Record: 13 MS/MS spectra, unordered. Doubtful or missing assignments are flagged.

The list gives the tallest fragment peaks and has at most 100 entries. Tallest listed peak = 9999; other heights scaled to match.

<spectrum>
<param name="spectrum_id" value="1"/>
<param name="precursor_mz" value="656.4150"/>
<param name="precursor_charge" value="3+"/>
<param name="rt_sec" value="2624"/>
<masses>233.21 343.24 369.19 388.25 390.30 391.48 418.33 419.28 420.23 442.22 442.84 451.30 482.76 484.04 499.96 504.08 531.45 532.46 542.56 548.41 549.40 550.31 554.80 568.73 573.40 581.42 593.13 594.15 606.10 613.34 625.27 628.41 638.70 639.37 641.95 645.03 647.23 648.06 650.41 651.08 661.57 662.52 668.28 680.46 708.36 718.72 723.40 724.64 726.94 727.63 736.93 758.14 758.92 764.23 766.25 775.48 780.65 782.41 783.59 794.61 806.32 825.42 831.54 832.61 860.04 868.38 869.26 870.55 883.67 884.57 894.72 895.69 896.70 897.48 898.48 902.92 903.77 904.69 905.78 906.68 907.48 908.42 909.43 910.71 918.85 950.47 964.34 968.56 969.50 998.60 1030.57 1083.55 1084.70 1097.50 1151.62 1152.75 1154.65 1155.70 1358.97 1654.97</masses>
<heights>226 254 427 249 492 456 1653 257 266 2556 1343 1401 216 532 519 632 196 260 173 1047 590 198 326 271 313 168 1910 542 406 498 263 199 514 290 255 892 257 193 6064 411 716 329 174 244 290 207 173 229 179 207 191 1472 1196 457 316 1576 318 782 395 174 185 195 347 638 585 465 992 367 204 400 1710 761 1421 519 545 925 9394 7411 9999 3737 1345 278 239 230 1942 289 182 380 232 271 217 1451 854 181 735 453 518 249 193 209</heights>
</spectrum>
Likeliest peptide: (+304.21)-ILNHSVDK(+304.21)K(+304.21) with an M+1 precursor (90%); or (+304.21)-IINHSVDK(+304.21)K(+304.21) with an M+1 precursor (10%)
Mass alone cannot separate the I and L versions.
Peaks accounted for for the first candidate: a1 = 390.30, b1 = 418.33, b1 isotope = 419.28, y2^2 = 442.22, y1 = 451.30, y5^2 = 593.13, precursor-H2O^3 = 650.41, y6^2 = 661.57, b8^2 = 758.14, b4 = 782.41, b4 isotope = 783.59, b5 = 869.26, y2 = 883.67, b6-H2O = 950.47, b6 = 968.56, b6 isotope = 969.50, y3 = 998.60, b7 = 1083.55, b7 isotope = 1084.70

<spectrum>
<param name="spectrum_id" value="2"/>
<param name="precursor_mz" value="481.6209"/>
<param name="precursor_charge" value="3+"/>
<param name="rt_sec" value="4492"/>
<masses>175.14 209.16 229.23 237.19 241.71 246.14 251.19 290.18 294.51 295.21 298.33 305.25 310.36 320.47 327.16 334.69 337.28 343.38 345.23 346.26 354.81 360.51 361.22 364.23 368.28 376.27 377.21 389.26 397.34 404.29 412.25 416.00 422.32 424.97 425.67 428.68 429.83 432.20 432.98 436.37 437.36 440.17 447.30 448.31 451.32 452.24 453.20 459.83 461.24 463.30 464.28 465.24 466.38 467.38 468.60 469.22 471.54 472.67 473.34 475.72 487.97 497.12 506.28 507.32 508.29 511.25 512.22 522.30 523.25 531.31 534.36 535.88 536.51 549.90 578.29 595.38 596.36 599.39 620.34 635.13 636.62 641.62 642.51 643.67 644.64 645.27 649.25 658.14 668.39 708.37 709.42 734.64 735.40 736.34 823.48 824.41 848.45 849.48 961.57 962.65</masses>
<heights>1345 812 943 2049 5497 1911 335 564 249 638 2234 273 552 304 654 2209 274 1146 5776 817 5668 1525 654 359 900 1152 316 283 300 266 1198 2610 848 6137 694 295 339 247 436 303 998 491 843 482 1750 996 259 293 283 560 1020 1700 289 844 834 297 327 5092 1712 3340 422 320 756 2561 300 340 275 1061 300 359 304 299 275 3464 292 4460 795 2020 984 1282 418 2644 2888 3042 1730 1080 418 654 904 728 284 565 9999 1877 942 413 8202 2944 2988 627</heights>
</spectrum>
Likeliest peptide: (+304.21)-AMLDLLHVAR (99%)
Peaks accounted for: y1 = 175.14, y4^2 = 241.71, y2 = 246.14, y5^2 = 298.33, y3-H2O = 327.16, y3 = 345.23, y6^2 = 354.81, b1 = 376.27, b1 isotope = 377.21, y7^2 = 412.25, b5^2 = 424.97, y4-H2O = 464.28, y4-NH3 = 465.24, y4-NH3 isotope = 466.38, precursor-H2O^3 = 475.72, b2 = 507.32, b2 isotope = 508.29, y9^2 = 534.36, b7^2 = 549.90, y5 = 595.38, y5 isotope = 596.36, b8^2 = 599.39, b3 = 620.34, b9^2 = 635.13, y6 = 708.37, y6 isotope = 709.42, b4 = 735.40, b4 isotope = 736.34, y7 = 823.48, y7 isotope = 824.41, b5 = 848.45, b5 isotope = 849.48, b6 = 961.57, b6 isotope = 962.65

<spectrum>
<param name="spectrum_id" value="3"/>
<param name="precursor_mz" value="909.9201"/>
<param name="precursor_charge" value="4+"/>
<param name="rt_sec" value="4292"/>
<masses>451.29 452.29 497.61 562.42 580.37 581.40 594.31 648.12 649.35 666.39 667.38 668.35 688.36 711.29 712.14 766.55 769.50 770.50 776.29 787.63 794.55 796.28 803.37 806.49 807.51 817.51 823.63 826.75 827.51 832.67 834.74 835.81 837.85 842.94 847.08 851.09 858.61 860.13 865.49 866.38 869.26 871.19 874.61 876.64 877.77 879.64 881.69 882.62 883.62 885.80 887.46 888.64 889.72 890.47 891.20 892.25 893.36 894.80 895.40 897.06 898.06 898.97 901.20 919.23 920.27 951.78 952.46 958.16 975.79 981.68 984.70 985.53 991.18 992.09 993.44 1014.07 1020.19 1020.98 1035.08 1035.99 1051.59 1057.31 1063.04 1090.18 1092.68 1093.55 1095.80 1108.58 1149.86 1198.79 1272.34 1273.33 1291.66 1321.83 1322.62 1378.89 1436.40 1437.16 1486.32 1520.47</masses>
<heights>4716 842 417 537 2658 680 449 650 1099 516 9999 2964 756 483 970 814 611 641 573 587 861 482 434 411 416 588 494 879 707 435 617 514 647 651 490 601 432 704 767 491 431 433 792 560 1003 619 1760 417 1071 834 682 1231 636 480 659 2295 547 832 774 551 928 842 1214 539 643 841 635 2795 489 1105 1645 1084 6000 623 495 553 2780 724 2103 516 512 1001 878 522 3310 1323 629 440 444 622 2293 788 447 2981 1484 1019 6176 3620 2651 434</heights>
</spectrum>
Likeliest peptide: ASAGHAVSIAQDDAGADDWETDPDFVNDVSEK(+304.21) (99%)
Peaks accounted for: y1 = 451.29, y1 isotope = 452.29, y2-H2O = 562.42, y2 = 580.37, y2 isotope = 581.40, b7 = 594.31, y3-H2O = 649.35, y3 = 667.38, y3 isotope = 668.35, b16^2 = 712.14, y4 = 766.55, b17^2 = 769.50, b9 = 794.55, b18^2 = 826.75, b10 = 865.49, b10 isotope = 866.38, y5 = 881.69, y5 isotope = 882.62, b20^2 = 984.70, b11 = 993.44, b21^2 = 1035.08, b22^2 = 1092.68, b12 = 1108.58, b25^2 = 1272.34, b26^2 = 1321.83, b27^2 = 1378.89, b28^2 = 1436.40

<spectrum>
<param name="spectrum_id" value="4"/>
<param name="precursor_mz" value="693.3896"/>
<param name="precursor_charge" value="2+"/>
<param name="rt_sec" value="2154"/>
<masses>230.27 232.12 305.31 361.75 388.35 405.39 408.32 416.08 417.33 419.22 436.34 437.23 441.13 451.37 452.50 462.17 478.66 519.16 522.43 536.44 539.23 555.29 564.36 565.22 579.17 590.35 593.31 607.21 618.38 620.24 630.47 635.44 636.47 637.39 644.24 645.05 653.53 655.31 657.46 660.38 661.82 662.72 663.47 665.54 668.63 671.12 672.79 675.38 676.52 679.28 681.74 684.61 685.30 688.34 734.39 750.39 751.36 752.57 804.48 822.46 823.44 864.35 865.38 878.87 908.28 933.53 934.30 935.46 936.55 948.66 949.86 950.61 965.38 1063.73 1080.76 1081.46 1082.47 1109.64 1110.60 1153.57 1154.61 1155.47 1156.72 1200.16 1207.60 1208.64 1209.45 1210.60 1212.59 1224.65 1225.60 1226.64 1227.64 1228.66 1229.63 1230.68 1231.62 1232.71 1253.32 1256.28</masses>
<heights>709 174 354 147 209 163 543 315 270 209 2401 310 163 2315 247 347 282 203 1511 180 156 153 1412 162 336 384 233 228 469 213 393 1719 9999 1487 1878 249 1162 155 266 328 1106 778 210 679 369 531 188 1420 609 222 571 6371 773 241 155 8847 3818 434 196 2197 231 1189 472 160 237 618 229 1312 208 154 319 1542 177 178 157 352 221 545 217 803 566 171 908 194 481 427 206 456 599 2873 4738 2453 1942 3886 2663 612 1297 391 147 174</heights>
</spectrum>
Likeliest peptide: (+304.21)-MQAN(+0.98)NAK(+304.21) (95%)
Peaks accounted for: a1 = 408.32, b1 = 436.34, b1 isotope = 437.23, y1 = 451.37, y1 isotope = 452.50, y2 = 522.43, b2 = 564.36, b2 isotope = 565.22, b3-NH3 = 618.38, b3 = 635.44, y3 = 636.47, y3 isotope = 637.39, precursor-H2O^2 = 684.61, b4 = 750.39, y5 = 822.46, y5 isotope = 823.44, b5 = 864.35, b5 isotope = 865.38, y6-NH3 = 933.53, b6 = 935.46, b6 isotope = 936.55, y6 = 950.61

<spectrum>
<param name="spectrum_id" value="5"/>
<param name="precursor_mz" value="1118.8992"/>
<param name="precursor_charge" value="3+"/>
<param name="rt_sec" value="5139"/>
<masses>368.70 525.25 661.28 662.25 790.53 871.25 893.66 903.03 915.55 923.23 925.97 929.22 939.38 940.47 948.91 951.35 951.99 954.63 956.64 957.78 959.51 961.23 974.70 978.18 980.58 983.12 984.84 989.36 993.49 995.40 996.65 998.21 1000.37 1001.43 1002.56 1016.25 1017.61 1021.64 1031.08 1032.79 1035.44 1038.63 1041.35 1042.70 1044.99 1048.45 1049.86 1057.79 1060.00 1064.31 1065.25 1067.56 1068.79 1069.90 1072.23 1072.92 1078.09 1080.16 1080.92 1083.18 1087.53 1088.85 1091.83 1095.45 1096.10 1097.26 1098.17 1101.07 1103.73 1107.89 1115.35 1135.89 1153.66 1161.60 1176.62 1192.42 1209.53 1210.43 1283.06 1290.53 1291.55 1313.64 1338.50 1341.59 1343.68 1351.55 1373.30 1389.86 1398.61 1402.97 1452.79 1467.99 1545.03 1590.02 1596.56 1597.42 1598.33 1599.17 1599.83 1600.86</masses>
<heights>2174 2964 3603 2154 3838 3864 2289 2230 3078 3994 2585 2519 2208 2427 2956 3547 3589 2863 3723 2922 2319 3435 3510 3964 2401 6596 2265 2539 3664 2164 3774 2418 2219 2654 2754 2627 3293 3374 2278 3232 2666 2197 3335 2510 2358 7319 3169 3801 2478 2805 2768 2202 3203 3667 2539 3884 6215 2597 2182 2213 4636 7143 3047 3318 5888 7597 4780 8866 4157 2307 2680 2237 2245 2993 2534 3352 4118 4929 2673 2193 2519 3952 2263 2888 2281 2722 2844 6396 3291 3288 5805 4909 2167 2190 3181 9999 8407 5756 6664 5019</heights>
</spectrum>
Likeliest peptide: (+304.21)-DIQEEELEVLLEEEAAGGDEDREK(+304.21) with an M+1 precursor (99%)
Peaks accounted for: y3^2 = 368.70, b3 = 661.28, b4 = 790.53, y5 = 980.58, y15^2 = 983.12, y16^2 = 1032.79, b6 = 1048.45, b16^2 = 1072.92, y6 = 1095.45, y17^2 = 1097.26, y18^2 = 1153.66, b7 = 1161.60, y8 = 1209.53, y20^2 = 1283.06, b8 = 1290.53, y10 = 1351.55, b9 = 1389.86, y23^2 = 1467.99

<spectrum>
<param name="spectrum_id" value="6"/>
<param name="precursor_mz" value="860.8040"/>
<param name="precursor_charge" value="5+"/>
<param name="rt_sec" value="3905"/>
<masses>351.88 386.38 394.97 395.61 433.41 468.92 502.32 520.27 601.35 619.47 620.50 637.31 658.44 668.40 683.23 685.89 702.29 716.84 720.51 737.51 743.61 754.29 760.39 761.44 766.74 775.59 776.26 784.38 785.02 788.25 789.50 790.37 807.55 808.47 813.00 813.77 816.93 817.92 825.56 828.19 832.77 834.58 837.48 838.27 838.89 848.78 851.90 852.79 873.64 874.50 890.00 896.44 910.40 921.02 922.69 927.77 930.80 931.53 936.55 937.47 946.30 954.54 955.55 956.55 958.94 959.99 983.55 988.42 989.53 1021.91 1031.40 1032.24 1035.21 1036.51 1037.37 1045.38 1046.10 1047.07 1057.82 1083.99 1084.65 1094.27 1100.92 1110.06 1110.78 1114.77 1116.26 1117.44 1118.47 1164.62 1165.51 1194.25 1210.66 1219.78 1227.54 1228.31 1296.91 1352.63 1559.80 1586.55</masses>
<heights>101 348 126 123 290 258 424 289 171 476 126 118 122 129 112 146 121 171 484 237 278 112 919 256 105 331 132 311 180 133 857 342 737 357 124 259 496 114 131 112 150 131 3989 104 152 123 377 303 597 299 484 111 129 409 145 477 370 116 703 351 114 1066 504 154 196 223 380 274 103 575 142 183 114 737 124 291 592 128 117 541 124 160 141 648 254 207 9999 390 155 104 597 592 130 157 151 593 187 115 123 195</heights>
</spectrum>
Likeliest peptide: (+304.21)-QSVTSFPDADAFHHQVHDDDLLSSSEEEC(+45.99)K(+304.21)DR with an M+1 precursor (99%)
Peaks accounted for: b1 = 433.41, b2-H2O = 502.32, b2 = 520.27, b3 = 619.47, b3 isotope = 620.50, b4 = 720.51, y10^2 = 760.39, b5-H2O = 789.50, b5-H2O isotope = 790.37, b5 = 807.55, b5 isotope = 808.47, y11^2 = 816.93, y12^2 = 873.64, b6-H2O = 936.55, b6-H2O isotope = 937.47, b6 = 954.54, b6 isotope = 955.55, b16^2 = 1036.51, y15^2 = 1046.10, y16^2 = 1114.77, y26^3 = 1116.26, y18^2 = 1228.31

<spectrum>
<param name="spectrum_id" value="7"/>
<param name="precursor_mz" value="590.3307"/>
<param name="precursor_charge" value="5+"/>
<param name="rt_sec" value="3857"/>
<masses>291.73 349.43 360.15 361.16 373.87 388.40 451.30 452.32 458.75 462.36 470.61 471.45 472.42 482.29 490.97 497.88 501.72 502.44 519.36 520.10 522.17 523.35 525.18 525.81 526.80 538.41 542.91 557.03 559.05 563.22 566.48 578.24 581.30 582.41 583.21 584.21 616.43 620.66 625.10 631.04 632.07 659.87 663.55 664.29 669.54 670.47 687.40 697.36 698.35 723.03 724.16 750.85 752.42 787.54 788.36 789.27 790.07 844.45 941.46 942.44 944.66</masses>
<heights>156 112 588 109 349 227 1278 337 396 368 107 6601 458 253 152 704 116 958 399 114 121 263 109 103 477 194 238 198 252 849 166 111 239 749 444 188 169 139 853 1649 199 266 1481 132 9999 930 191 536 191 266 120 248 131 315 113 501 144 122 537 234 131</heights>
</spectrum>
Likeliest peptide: (+304.21)-ALHQYTLEPSEK(+304.21)PFDMK(+304.21) with an M+1 precursor (99%)
Peaks accounted for: y1 = 451.30, y1 isotope = 452.32, y5^2 or b2-H2O = 471.45, y9^3 = 563.22, y2 = 582.41, b8^2 = 631.04, b12-H2O^3 = 663.55, b12^3 = 669.54, y3 = 697.36, y3 isotope = 698.35, b10^2 = 723.03, b11^2 = 787.54, y5 = 941.46, y5 isotope = 942.44

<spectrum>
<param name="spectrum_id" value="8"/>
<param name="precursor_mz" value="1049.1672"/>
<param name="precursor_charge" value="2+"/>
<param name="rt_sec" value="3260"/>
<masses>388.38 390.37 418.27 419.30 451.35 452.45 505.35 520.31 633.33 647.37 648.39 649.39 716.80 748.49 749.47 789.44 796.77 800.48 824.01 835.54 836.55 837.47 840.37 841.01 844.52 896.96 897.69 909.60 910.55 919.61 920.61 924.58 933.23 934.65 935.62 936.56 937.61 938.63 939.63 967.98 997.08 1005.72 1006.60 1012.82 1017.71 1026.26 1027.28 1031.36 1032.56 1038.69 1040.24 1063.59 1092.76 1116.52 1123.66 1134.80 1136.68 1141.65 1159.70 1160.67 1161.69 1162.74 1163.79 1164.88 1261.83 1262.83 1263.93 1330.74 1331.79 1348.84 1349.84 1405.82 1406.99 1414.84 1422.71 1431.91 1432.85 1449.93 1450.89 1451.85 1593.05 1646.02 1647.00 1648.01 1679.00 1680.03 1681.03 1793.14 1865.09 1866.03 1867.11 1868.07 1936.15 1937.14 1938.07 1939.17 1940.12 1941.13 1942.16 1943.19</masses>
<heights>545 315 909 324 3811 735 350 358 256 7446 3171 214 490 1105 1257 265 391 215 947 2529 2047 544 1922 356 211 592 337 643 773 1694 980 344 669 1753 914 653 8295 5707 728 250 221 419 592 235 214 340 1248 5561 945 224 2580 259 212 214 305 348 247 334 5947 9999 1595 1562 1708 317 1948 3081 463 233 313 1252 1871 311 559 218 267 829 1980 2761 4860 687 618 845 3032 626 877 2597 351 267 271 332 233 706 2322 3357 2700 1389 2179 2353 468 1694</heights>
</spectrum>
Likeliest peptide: (+304.21)-ISK(+304.21)PGAVSTPVK(+304.21) with an M+1 precursor (99%)
Peaks accounted for: a1 = 390.37, b1 = 418.27, b1 isotope = 419.30, y1 = 451.35, y1 isotope = 452.45, b2 = 505.35, y3 = 647.37, y3 isotope = 648.39, y4 = 748.49, y5 = 835.54, y11^2 = 840.37, a3 = 909.60, b3-H2O = 919.61, y6 = 934.65, y6 isotope = 935.62, b3 = 937.61, b3 isotope = 938.63, y7 = 1005.72, b4-NH3 = 1017.71, a6 = 1134.80, y9-H2O = 1141.65, y9 = 1159.70, b7 = 1261.83, b8-NH3 = 1331.79, b8 = 1348.84, b9-H2O = 1431.91, b9-NH3 = 1432.85, b9 = 1449.93, b11 = 1646.02, y11 = 1679.00

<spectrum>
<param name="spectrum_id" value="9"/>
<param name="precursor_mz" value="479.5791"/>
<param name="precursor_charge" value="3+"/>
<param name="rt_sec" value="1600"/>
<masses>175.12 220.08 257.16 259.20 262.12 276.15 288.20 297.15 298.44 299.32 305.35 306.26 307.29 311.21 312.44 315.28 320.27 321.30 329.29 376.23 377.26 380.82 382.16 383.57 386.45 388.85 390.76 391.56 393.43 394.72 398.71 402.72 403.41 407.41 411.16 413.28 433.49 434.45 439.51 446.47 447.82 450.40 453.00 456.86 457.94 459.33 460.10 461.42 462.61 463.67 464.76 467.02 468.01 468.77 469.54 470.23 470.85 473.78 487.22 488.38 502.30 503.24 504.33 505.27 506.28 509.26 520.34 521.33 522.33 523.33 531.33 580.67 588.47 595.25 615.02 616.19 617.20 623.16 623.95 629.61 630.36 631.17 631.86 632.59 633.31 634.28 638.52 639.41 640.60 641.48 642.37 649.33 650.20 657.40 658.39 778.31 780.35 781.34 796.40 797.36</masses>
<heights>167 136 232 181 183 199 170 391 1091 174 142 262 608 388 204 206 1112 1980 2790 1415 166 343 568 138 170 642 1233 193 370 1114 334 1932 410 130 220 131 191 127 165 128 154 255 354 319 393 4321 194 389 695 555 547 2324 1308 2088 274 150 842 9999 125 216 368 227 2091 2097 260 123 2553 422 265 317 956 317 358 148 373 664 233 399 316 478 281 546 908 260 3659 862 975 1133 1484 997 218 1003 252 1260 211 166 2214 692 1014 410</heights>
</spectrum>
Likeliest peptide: not identified

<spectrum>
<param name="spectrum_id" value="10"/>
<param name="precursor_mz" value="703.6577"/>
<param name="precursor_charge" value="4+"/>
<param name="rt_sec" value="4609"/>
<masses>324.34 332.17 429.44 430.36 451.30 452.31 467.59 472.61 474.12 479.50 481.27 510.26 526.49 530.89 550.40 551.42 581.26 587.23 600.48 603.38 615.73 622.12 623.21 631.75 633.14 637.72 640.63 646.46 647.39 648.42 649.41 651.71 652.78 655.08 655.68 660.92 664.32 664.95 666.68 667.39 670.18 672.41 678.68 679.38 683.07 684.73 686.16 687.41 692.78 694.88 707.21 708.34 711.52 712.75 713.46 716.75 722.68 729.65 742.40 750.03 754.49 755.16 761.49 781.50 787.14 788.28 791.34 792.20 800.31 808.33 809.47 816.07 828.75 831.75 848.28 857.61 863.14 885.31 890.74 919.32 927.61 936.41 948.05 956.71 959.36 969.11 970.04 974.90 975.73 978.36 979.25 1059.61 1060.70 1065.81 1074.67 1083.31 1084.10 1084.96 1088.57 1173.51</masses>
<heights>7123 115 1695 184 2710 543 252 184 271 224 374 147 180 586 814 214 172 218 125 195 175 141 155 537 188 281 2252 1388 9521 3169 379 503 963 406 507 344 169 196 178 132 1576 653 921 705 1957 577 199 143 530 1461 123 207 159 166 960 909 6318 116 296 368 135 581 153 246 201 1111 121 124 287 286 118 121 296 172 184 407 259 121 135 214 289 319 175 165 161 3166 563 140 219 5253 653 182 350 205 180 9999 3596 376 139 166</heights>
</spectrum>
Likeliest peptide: (+304.21)-LLHYLGHVM(+15.99)VN(+0.98)GPTTPIPVK(+304.21) (75%); or (+304.21)-LLH(+15.99)YLGHVMVN(+0.98)GPTTPIPVK(+304.21) (10%); or (+304.21)-LLHYLGH(+15.99)VMVN(+0.98)GPTTPIPVK(+304.21) (10%)
The peaks do not settle the modification site.
Peaks accounted for for the first candidate: y3^2 = 324.34, y5^2 = 429.44, y1 = 451.30, y1 isotope = 452.31, y2 = 550.40, y2 isotope = 551.42, y3 = 647.39, y3 isotope = 648.42, b17^3 = 722.68, y12^2 = 788.28, y5 = 857.61, b15-H2O^2 = 969.11, b15^2 = 978.36, b17^2 = 1083.31

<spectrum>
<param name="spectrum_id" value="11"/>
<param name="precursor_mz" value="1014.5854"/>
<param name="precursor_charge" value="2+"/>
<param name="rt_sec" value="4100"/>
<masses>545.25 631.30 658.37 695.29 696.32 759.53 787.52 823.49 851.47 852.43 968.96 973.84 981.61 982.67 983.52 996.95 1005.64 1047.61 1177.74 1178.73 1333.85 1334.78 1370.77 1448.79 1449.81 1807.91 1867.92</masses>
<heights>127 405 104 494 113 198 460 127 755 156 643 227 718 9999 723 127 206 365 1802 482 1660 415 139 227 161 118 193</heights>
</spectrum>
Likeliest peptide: M(+15.99)K(+304.21)DGVPVPLIIAAGGGGR (90%)
Peaks accounted for: y7 = 545.25, y8 = 658.37, b3 = 695.29, b3 isotope = 696.32, a5 = 823.49, b5 = 851.47, b5 isotope = 852.43, y11 = 981.61, precursor-H2O^2 = 1005.64, b7 = 1047.61, y13 = 1177.74, y13 isotope = 1178.73, y15 = 1333.85, y15 isotope = 1334.78, b10 = 1370.77, y16 = 1448.79, y16 isotope = 1449.81

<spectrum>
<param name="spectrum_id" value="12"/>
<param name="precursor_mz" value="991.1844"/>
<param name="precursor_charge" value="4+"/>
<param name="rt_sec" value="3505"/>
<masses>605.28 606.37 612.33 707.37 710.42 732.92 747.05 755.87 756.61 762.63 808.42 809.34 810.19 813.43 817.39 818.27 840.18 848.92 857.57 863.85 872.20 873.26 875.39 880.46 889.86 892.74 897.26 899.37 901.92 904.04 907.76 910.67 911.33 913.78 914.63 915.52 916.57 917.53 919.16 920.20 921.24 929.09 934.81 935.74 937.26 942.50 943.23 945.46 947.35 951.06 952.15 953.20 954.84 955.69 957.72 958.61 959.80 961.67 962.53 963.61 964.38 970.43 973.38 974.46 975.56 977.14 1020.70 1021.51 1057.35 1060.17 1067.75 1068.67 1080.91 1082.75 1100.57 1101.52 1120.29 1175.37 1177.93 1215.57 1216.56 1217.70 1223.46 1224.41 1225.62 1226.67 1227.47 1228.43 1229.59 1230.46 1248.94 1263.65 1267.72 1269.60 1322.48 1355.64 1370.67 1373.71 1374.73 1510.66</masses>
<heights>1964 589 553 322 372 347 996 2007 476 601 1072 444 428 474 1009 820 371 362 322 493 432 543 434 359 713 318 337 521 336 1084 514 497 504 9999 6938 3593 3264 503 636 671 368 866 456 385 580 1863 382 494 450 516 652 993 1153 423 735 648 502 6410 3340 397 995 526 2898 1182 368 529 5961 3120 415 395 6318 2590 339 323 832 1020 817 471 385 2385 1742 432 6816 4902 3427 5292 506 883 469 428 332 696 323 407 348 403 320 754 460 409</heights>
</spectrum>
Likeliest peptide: no confident match

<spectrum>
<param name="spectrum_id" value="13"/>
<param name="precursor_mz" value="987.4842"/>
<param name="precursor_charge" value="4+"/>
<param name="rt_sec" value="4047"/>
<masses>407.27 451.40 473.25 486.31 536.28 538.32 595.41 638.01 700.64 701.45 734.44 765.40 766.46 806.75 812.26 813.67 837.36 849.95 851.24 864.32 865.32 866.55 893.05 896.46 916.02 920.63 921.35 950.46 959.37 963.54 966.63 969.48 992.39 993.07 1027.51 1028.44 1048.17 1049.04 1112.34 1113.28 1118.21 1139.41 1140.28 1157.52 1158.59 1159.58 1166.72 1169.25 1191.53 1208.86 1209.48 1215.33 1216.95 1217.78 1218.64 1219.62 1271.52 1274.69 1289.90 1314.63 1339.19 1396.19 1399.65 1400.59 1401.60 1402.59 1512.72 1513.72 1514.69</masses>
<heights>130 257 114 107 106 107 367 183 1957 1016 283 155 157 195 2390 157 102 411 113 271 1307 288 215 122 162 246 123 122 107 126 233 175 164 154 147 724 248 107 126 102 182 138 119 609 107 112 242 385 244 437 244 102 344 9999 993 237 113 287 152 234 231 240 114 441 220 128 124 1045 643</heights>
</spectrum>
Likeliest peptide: (+304.21)-SGN(+0.98)SDVYENEIPGGQYTNLHFQAHSMGLGSK(+304.21) (85%)
Peaks accounted for: y1 = 451.40, y3 = 595.41, y20^3 = 812.26, b6 = 865.32, b7 = 1028.44, y16^2 = 1048.17, b8 = 1157.52, b8 isotope = 1158.59, y19^2 = 1169.25, y9 = 1191.53, y20^2 = 1217.78, b21^2 = 1314.63, y23^2 = 1396.19, b10 = 1400.59, b10 isotope = 1401.60, b11 = 1513.72, b11 isotope = 1514.69

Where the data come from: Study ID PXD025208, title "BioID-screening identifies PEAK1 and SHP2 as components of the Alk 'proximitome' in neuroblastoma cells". The specimen is from Homo sapiens. The study used BioID proximity labelling to identify proteins near the receptor tyrosine kinase ALK in neuroblastoma cells. Cells expressing inducible ALK-BirA* fusions were stimulated with ALKAL ligands with or without the ALK inhibitor lorlatinib. Biotinylated proteins were pulled down and quantified by TMT multiplexing. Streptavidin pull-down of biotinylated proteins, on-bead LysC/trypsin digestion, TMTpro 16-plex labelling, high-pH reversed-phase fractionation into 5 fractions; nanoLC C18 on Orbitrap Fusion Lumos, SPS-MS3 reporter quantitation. Sample conditions: strain: neuroblastoma cell line expressing inducible ALK-BirA*; material: cells; extract: streptavidin pull-down of biotinylated proteins. The protein sample was treated with trypsin for digestion. Fragmentation: CID; instrument: Orbitrap Fusion Lumos. Fragments were measured at unit resolution, so match them within 0.5 m/z.